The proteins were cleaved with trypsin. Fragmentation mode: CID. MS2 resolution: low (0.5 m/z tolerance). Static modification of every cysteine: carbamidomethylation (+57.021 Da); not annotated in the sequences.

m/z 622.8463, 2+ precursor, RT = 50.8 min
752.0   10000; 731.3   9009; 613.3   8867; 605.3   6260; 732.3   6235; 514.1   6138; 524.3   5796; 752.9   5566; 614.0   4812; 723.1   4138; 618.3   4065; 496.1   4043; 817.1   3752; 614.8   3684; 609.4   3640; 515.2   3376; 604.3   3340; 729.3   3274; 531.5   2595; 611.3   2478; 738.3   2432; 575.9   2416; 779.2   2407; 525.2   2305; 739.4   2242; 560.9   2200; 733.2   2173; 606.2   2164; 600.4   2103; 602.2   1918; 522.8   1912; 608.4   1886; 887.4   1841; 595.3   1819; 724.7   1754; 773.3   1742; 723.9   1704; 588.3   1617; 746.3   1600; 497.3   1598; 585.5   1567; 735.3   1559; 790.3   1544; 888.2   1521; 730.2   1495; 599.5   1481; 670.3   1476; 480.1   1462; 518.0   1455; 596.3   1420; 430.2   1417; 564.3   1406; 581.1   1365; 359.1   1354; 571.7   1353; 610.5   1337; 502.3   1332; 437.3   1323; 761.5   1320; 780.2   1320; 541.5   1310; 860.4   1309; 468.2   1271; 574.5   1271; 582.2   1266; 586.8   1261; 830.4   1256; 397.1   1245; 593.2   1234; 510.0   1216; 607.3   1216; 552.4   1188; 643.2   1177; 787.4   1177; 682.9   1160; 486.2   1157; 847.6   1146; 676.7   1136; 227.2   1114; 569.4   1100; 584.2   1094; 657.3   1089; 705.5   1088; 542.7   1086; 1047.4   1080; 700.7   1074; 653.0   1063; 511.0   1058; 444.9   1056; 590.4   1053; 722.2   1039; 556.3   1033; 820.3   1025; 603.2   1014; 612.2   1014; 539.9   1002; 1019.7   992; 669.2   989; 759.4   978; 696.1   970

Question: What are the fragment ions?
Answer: y3 (359.1), y4 (430.2), y6 (618.3), y7 (731.3), y8 (830.4), y9 (887.4), b5 (514.1), b4-H2O (397.1), b5-H2O (496.1), a5 (486.2), parent-H2O^2+ (614.0), b5-H2O 13C (497.3)

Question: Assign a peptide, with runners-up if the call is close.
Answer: EDLGVISTAAIR - very high, 99%